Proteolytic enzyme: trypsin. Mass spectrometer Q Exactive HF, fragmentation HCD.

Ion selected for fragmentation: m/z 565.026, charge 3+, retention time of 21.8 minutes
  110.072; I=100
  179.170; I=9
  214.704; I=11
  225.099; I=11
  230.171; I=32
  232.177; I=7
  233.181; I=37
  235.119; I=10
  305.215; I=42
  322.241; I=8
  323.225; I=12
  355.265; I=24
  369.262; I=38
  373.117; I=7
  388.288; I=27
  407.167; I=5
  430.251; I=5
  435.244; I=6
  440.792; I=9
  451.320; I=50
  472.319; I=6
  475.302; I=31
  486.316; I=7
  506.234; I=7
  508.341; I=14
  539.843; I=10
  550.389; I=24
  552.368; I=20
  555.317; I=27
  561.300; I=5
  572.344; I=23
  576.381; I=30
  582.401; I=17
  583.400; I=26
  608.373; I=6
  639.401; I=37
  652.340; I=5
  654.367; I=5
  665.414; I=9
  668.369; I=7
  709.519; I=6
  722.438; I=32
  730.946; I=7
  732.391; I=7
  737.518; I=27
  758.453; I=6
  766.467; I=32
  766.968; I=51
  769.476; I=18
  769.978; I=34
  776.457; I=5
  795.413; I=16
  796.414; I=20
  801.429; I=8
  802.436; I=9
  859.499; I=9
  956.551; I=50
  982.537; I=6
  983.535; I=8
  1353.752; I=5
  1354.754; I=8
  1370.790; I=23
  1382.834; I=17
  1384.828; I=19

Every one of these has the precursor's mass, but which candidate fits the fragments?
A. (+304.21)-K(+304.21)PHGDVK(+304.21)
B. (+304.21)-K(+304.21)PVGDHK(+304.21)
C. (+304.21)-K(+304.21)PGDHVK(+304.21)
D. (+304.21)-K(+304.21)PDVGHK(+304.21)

Answer: A ((+304.21)-K(+304.21)PHGDVK(+304.21)).

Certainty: very strong, 99%
Explained peaks:
110.07,immonium H
305.22,tag ion
369.26,b(1)(2+)
407.17,int(PHGD)
430.25,y(5)(2+)
451.32,y(1)
486.32,b(3)(2+)
506.23,int(PHGDV)
550.39,y(2)
572.34,b(5)(2+)
665.41,y(3)
709.52,a(1)
722.44,y(4)
737.52,b(1)
859.50,y(5)
956.55,y(6)